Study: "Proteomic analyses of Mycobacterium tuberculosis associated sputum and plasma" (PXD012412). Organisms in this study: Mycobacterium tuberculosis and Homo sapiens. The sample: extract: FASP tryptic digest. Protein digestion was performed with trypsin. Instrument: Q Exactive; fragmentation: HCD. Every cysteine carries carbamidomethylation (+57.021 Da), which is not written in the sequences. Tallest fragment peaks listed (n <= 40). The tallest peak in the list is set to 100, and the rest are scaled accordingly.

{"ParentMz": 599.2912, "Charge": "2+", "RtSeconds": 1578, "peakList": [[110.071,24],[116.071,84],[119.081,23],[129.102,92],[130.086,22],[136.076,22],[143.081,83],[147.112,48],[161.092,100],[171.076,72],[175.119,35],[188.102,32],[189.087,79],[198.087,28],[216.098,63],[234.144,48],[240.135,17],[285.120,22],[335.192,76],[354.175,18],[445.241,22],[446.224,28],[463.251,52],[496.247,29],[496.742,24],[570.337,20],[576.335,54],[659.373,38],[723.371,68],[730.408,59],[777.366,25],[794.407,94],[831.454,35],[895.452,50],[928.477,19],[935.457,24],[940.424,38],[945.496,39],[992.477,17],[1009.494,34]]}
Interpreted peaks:
- 129.102: y1-18
- 130.086: y1-17
- 147.112: y1
- 161.092: a2
- 171.076: b2-18
- 188.102: TN-28 internal
- 189.087: b2
- 198.087: TN-18 internal
- 216.098: TN internal
- 234.144: y2
- 285.120: b3-18
- 335.192: y3
- 445.241: y4-18
- 446.224: y4-17
- 463.251: y4
- 496.247: y9-18(2+)
- 496.742: y9-17(2+)
- 576.335: y5
- 659.373: y6-64
- 723.371: y6
- 730.408: y7-64
- 794.407: y7
- 831.454: y8-64
- 895.452: y8
- 945.496: y9-64
- 992.477: y9-17
- 1009.494: y9
Leading candidate: STNTAM(+15.99)IQTSK - 99%
Modifications: oxidation on M6
Molecular formula: C47H84N14O20S
Precursor mass error: -2.4 ppm
From protein: Keratin, type I cytoskeletal 13 (KRT13, P13646)
Peptide ends: one end was not made by the enzyme
Residues whose order the peaks leave open: S1-T2